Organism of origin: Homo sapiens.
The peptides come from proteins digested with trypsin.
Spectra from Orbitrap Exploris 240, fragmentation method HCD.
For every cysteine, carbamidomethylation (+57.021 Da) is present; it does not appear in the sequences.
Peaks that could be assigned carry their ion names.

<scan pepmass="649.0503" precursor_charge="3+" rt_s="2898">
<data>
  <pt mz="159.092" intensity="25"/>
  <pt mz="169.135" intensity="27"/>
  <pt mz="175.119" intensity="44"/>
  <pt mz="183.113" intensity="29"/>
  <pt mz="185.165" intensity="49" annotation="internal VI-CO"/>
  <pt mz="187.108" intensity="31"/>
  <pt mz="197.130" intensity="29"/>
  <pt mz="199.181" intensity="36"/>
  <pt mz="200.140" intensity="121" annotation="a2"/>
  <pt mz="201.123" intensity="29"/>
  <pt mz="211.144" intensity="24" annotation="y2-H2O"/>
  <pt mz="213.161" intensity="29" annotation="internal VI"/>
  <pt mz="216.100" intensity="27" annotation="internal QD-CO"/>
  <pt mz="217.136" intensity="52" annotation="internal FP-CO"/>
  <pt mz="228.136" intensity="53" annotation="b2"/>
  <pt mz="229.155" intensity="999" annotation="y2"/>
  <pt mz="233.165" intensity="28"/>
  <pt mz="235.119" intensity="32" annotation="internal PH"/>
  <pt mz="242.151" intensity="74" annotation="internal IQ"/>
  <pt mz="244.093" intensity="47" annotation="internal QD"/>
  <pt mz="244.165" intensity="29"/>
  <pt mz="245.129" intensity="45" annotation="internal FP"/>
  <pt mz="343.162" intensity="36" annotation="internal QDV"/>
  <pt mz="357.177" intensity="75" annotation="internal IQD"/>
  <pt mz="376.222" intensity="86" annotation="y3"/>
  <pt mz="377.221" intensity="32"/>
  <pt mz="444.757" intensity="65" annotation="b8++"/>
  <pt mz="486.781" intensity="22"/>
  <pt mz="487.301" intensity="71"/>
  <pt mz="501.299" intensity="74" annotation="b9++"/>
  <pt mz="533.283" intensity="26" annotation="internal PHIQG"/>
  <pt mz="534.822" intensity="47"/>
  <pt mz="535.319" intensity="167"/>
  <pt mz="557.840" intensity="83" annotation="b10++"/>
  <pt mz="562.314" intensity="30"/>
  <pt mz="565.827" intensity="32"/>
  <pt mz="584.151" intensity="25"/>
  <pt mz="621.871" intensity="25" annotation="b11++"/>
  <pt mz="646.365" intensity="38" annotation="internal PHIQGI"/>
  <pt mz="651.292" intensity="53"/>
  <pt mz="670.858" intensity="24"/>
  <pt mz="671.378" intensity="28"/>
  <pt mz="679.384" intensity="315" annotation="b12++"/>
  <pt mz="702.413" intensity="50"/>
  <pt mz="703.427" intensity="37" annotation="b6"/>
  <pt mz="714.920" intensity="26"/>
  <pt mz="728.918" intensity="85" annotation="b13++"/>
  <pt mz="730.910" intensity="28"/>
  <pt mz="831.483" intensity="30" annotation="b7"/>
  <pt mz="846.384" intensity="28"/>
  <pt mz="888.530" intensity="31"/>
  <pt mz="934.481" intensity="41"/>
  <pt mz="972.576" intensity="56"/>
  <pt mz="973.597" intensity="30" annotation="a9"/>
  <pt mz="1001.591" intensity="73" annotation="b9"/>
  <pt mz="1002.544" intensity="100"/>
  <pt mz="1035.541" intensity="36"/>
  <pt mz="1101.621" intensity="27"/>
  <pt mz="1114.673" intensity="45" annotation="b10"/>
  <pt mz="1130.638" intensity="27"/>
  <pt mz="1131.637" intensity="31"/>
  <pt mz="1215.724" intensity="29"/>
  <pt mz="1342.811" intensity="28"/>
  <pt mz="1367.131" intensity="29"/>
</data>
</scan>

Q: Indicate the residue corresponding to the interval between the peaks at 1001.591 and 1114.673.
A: The separation is 113.082, consistent with leucine or isoleucine (L/I) at residue mass 113.084.

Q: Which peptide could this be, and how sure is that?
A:
#1 NLKPHIQGIIQDVIFPL | 99%

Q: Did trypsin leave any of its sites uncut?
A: Count: 0.

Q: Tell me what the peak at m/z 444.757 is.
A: m/z 444.757 represents b8++, namely the first 8 residues (NLKPHIQG), charge 2+.

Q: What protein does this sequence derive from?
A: Importin-7 (IPO7, O95373), residues 341 to 357.

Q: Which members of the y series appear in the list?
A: y2 and y3.